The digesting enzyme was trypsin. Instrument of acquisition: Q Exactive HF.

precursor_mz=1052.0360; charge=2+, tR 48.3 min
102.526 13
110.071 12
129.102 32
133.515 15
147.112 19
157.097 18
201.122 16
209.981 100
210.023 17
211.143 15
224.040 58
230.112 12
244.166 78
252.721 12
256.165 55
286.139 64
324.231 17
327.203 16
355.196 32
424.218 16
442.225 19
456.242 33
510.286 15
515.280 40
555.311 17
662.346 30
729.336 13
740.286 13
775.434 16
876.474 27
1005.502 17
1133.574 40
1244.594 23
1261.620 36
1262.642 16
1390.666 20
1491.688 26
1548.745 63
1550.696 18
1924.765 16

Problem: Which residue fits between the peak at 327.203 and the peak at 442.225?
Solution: Here the gap is 115.022, a match for aspartate (D) with its residue mass of 115.027.

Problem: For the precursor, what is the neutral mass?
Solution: 2102.057 Da [(m/z − 1.00728) × 2].

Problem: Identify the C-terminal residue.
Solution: Lysine, written K.

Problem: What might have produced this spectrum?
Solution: GVVADLGTEQGAETLFAAEPK
Confidence: 99%
Close rivals: none in contention

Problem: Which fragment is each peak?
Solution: 147.112 = y1; 244.166 = y2; 515.280 = y5; 662.346 = y6; 775.434 = y7; 876.474 = y8; 1005.502 = y9; 1133.574 = y11; 1261.620 = y12; 1390.666 = y13; 1548.745 = y15; 157.097 = b2; 256.165 = b3; 327.203 = b4; 442.225 = b5; 555.311 = b6; 355.196 = y3-H2O; 1244.594 = y12-NH3; 424.218 = b5-H2O; 129.102 = a2; 286.139 = internal-VAD